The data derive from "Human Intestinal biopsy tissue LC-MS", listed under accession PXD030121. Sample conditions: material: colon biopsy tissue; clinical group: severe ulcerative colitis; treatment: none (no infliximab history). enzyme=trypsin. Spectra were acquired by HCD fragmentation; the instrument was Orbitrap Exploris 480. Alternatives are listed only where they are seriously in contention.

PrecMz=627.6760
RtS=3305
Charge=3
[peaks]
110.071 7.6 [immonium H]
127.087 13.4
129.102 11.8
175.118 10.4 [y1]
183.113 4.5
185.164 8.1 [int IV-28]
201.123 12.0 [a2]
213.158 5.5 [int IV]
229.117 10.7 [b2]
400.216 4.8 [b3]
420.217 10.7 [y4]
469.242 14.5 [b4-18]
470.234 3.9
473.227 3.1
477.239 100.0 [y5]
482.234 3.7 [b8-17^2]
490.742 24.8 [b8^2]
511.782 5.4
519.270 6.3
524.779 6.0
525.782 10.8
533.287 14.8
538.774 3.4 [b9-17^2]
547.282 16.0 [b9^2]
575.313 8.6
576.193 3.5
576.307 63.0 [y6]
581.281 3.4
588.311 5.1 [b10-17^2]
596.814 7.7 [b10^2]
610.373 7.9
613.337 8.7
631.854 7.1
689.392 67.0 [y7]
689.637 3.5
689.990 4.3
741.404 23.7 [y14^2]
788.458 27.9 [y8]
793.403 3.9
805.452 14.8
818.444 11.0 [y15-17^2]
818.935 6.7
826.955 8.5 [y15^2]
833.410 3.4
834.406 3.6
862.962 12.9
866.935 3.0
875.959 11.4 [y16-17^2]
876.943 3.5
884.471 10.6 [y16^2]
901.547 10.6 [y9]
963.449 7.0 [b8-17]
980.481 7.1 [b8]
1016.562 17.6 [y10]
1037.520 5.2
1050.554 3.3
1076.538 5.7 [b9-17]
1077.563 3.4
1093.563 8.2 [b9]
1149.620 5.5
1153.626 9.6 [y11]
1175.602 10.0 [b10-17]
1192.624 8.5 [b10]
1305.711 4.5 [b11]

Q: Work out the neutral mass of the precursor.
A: It comes to 1880.006 Da, via (m/z − 1.00728) × 3.

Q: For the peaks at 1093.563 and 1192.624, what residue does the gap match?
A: The residue matching the gap of 99.061 is valine (V), residue mass 99.068.

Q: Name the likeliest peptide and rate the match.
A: LDK(+43.01)SQIHDIVLVGGSTR
Estimated probability: 90%
Lower-ranked matches: none in contention

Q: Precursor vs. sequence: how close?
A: m/z (calc) = 627.6778; error = -2.9 ppm.